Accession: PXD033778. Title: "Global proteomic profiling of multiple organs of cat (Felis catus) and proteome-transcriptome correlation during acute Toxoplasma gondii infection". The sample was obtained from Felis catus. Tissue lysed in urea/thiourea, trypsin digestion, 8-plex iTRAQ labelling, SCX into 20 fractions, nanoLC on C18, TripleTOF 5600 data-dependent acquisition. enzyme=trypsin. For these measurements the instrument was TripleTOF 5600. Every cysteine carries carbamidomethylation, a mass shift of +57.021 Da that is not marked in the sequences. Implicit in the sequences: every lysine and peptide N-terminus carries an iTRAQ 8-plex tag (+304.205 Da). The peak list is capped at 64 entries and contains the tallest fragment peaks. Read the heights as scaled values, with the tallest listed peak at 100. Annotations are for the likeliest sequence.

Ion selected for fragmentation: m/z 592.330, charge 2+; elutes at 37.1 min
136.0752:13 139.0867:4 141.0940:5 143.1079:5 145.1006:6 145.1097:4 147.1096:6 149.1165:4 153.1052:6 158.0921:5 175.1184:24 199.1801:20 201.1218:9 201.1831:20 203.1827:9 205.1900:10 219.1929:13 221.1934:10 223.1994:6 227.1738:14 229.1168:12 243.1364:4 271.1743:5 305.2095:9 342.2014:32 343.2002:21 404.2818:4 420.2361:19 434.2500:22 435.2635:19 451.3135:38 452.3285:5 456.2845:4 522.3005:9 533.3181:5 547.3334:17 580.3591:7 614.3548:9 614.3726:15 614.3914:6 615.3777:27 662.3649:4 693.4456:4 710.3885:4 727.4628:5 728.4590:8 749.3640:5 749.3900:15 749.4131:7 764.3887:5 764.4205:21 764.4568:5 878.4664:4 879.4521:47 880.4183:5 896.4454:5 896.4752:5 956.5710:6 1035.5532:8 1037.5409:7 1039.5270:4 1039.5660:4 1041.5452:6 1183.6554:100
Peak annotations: y1 +R 175.1184 | y3 +FL 435.2635 | y4 +S 522.3005 | y6 +LE 764.4205 | b1 +D 420.2361 | b2 +L 533.3181 | b3 +E 662.3649 | b4 +S 749.3900 | b5 +F 896.4752 | y1-NH3 158.0921 | y2-NH3 271.1743 | b5-H2O 878.4664 | precursor 1183.6554 | whole tag 305.2095
Candidate peptides:
* DLESFLR, high
Modified residues: only the fixed ones
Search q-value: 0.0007